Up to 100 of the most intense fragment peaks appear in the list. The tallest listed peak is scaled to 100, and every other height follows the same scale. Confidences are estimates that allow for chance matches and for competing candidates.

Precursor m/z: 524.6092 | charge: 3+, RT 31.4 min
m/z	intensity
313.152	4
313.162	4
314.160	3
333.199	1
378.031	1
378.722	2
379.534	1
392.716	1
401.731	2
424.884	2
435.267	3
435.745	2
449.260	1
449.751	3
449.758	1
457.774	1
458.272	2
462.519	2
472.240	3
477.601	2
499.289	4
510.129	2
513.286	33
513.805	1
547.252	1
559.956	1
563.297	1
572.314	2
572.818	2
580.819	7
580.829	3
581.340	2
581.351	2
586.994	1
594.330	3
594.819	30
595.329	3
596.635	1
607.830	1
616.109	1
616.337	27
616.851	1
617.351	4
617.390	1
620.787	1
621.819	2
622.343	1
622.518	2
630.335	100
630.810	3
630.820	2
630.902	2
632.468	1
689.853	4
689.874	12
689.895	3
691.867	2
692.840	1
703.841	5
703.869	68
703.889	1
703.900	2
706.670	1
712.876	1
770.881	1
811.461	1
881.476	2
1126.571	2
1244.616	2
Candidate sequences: {"RGSGQARALQYAFF": "almost certain, 99%"}
Elemental formula: C71H106N22O19 | Mass error: +3.4 ppm | Explained intensity: 61% | Bonds covered: 7 of 13 | Taxon: Mus musculus
Annotated peaks: [(313.152, "y2"), (392.716, "b8^2"), (449.260, "b9^2"), (513.286, "b10^2"), (547.252, "y4"), (594.819, "b11^2"), (607.830, "y10^2"), (621.819, "b12-NH3^2"), (630.335, "b12^2"), (703.869, "b13^2")]

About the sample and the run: Organism(s): Mus musculus. Recorded for this sample: material: liver; extract: endogenous peptide extract. Digestion protocol: none (no protease). Recorded on timsTOF HT.